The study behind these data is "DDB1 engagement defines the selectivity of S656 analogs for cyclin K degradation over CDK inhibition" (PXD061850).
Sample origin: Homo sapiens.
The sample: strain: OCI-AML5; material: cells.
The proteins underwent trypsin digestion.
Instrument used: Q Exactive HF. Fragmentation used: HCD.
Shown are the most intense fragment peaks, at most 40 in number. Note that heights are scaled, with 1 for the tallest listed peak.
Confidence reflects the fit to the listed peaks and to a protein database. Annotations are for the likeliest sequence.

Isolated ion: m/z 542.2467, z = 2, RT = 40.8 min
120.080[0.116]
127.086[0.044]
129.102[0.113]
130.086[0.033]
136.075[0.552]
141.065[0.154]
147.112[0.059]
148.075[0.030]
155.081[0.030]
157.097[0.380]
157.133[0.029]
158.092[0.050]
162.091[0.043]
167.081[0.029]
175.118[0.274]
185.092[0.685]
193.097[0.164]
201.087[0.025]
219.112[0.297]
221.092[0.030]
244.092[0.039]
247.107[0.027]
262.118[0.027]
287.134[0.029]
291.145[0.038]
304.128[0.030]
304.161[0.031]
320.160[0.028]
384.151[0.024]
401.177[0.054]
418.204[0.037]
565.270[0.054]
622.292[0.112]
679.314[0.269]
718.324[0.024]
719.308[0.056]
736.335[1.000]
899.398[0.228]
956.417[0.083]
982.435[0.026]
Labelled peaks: 120.080 Imm-F, 136.075 Imm-Y, 157.097 a2, 158.092 y1-NH3, 167.081 b2-H2O, 175.118 y1, 185.092 b2, 193.097 internal GY-CO, 221.092 internal GY, 244.092 internal NE, 262.118 internal FN, 287.134 y2-NH3, 304.161 y2, 320.160 a3, 401.177 y3-NH3, 418.204 y3, 565.270 y4, 622.292 y5, 679.314 y6, 718.324 y7-H2O, 719.308 y7-NH3, 736.335 y7, 899.398 y8, 956.417 y9
Best match: [+26.0157]-TGYGGGFNER [probable, 85%]
Calculated mass: 1082.4781 Da | Precursor mass error: +0.7 ppm | Share of listed intensity explained: 81% | Protein match: Zinc finger Ran-binding domain-containing protein 2 (ZRANB2, O95218) | Location: 100-109 | Order not fixed by the main ion series: none